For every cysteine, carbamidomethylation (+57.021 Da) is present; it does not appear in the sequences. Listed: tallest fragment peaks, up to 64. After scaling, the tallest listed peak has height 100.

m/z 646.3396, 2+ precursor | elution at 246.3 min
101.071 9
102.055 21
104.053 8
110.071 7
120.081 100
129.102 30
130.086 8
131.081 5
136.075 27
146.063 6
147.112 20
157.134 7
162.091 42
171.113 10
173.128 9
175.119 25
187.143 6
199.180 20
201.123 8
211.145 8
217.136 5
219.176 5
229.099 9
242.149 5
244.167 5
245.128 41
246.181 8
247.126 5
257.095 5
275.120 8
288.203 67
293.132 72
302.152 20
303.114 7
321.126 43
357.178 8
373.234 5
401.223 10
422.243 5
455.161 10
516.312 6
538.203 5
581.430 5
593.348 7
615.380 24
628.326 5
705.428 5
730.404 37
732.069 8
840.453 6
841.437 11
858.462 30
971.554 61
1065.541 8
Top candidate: [Acetyl]-FMLQDVLDLR
Match probability: 70%
Other possibilities: [Acetyl]-FMLQDVIDLR - 30%
I/L variants: identical fragment masses.
Measured neutral mass: 1290.665 Da
Annotation (best match): 175.119 = y_1, 288.203 = y_2, 516.312 = y_4, 615.380 = y_5, 730.404 = y_6, 858.462 = y_7, 971.554 = y_8, 321.126 = b_2, 840.453 = y_7-H2O, 841.437 = y_7-NH3, 303.114 = b_2-H2O, 162.091 = a_1, 293.132 = a_2, 242.149 = int. LQ, 357.178 = int. LQD, 101.071 = imm. Q, 104.053 = imm. M, 120.081 = imm. F

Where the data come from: Source organism: Homo sapiens. Peptides were produced with trypsin as the protease. Tandem mass spectra were obtained by HCD.